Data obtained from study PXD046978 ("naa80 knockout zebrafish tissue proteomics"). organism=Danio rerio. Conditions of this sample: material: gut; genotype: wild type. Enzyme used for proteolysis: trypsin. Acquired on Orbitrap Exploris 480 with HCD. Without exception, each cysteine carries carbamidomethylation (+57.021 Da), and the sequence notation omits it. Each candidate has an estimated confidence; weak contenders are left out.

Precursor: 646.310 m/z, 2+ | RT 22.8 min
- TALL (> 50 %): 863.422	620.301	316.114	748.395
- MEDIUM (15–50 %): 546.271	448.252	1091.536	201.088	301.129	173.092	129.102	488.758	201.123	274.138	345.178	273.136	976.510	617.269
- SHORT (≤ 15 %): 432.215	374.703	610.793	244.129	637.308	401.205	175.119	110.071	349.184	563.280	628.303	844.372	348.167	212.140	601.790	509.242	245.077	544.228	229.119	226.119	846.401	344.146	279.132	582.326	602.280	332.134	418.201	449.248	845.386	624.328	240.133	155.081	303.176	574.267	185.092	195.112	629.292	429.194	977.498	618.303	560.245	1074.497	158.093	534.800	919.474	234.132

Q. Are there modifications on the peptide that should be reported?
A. Negative.

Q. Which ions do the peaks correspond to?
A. 175.119 is y1; 349.184 is y3; 448.252 is y4; 563.280 is y5; 620.301 is y6; 748.395 is y7; 374.703 is y7^2; 863.422 is y8; 432.215 is y8^2; 976.510 is y9; 488.758 is y9^2; 1091.536 is y10; 546.271 is y10^2; 610.793 is y11^2; 201.088 is b2; 316.114 is b3; 544.228 is b5; 844.372 is b8; 158.093 is y1-NH3; 846.401 is y8-NH3; 601.790 is y11-H2O^2; 173.092 is a2; 637.308 is p-H2O^2; 201.123 is DI-CO internal; 229.119 is DI internal; 244.129 is DK internal; 245.077 is ED internal; 274.138 is VSS internal; 344.146 is DID internal

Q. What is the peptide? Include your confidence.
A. AEDIDKGDVSSR (confidence 99%)

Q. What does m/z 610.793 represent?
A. m/z 610.793 corresponds to y11^2, i.e. the last 11 residues (EDIDKGDVSSR), charge 2+.

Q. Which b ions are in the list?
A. b2, b3, b5 and b8.

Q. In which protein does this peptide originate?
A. Elongation factor 2b (eef2b, Q6P3J5), residues 614 to 625; number of other genes with the same peptide: 1.

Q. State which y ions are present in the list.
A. y1, y3, y4, y5, y6, y7, y8, y9, y10 and y11.